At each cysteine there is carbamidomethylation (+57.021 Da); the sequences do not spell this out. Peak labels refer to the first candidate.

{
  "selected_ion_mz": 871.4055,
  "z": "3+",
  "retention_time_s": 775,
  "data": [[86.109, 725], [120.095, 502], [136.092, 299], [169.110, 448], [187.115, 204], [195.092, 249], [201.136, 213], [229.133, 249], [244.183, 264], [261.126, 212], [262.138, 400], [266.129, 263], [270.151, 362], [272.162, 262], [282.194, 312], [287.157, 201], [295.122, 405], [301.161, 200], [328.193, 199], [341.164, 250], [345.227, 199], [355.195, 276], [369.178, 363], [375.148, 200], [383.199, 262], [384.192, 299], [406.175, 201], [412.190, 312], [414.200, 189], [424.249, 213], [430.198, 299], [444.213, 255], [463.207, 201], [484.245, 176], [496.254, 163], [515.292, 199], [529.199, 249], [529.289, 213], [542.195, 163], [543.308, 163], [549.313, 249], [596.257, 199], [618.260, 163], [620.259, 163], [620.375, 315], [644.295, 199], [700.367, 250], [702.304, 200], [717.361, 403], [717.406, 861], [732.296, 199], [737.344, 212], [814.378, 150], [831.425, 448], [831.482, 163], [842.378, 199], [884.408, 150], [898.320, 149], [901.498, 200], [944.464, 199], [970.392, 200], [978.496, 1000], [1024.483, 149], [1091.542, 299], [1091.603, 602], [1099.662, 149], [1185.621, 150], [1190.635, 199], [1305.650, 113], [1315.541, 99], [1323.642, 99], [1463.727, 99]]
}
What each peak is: y4 = 549.313 | y5 +A = 620.375 | y6 +P = 717.406 | y7 +N = 831.425 | y8 +F = 978.496 | y9 +L = 1091.603 | y10 +V = 1190.635 | y11 +D = 1305.650 | y13 +GT = 1463.727 | y6-NH3 = 700.367 | y7-NH3 = 814.378 | int. FNPA = 430.198 | int. SFM(ox)F = 529.199
Sequence: GSQSFM(ox)FGYGAGTDVLFNPAIFNR - highly likely, 90%
Mods: oxidation on M6; Formula: C119H170N30O35S; Cleavages seen: 9 of 23; Precursor neutral mass: 2611.195 Da

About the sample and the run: The sample: organism: Helicobacter pylori. The sample was digested using trypsin.